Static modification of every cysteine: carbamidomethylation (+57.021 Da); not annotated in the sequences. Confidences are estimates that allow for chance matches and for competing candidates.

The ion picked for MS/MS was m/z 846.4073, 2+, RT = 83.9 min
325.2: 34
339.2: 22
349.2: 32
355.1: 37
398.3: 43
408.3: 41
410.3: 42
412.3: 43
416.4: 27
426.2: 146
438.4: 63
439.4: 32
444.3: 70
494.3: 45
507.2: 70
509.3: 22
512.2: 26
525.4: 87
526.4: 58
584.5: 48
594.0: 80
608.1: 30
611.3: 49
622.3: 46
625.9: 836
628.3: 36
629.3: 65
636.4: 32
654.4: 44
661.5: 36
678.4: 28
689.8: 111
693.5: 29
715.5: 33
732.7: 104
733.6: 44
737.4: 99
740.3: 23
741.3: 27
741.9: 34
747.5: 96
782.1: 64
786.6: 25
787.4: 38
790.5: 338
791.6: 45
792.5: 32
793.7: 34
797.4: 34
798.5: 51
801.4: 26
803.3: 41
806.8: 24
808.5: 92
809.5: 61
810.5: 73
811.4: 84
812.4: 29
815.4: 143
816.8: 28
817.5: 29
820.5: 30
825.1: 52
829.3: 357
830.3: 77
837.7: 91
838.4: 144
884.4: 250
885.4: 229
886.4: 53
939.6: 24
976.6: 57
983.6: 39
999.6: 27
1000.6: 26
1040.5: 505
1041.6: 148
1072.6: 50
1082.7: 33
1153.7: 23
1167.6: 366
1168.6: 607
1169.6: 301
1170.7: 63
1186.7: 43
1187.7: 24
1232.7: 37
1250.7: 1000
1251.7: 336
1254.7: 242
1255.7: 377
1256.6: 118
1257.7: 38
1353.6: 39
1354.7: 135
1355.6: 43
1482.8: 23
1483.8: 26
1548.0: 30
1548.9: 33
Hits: {"LPQVSPADSGEYVCR[Methyl]": "likely, 70%", "LPQVSPADSGE[Methyl]YVCR": "unlikely, 15%"}
The doubt is over which residue is modified.
Observed mass: 1690.800 Da
Marked peaks for the first candidate:
  1167.6 y10
  884.4 y7
  1254.7 y11
  808.5 b8
  837.7 parent-H2O++
  525.4 b5
  507.2 b5-H2O
  438.4 b4
  809.5 b8 iso1
  611.3 y4
  622.3 b6
  410.3 a4
  1353.6 y12
  797.4 y6
  349.2 y2
  693.5 b7
  740.3 y5
  339.2 b3

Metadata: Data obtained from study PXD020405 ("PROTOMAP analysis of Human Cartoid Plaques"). The sample was obtained from Homo sapiens. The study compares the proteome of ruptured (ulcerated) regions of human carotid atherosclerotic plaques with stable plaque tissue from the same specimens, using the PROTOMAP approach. 100 µg protein extract separated on 10% SDS-PAGE; each lane cut into 22 bands, in-gel trypsin digestion; label-free LC-MS/MS on LTQ or LTQ Orbitrap Velos. Digestion enzyme: trypsin. Note that fragmentation was by CID. The fragment scans are low resolution (about ±0.5 m/z).